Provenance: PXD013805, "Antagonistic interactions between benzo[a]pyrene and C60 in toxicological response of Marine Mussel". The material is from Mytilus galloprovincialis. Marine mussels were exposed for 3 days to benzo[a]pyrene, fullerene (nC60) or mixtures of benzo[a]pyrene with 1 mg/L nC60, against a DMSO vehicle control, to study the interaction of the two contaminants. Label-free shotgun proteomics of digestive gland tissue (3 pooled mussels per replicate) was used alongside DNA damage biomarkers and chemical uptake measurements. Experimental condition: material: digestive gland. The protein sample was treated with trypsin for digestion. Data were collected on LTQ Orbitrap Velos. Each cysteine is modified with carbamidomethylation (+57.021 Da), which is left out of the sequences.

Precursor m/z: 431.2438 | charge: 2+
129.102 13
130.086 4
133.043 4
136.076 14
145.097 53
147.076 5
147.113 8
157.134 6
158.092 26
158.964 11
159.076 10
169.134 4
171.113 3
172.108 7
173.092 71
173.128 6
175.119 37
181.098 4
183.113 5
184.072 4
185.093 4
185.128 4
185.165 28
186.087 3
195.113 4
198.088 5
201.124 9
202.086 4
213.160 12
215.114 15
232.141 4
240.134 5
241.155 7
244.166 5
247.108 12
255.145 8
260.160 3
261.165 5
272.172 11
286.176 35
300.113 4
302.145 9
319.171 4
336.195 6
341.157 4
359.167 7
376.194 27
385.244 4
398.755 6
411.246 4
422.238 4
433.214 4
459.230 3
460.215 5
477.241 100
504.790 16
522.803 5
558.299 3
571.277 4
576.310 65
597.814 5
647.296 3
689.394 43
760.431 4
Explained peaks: 477.241 is y5 | 173.092 is b2 | 576.310 is y6 | 145.097 is a2 | 689.394 is y7 | 175.119 is y1 | 286.176 is b3 | 185.165 is internal-LV-CO | 376.194 is y4 | 158.092 is y1-NH3 | 215.114 is y2-NH3 | 213.160 is internal-LV | 159.076 is internal-TG | 201.124 is internal-VT | 302.145 is y3-NH3 | 359.167 is y4-NH3 | 157.134 is internal-AL-CO | 173.128 is internal-VT-CO | 336.195 is y7-H2O^2+ | 183.113 is internal-VT-H2O | 460.215 is y5-NH3 | 185.128 is internal-AL | 422.238 is parent-H2O^2+ | 385.244 is b4 | 232.141 is y2 | 760.431 is y8 | 319.171 is y3 | 459.230 is y5-H2O | 558.299 is y6-H2O
Peptide candidates:
#1 TALVTGSGR [0.99]
Precursor mass error: +1.7 ppm | Stretches of unproven order: none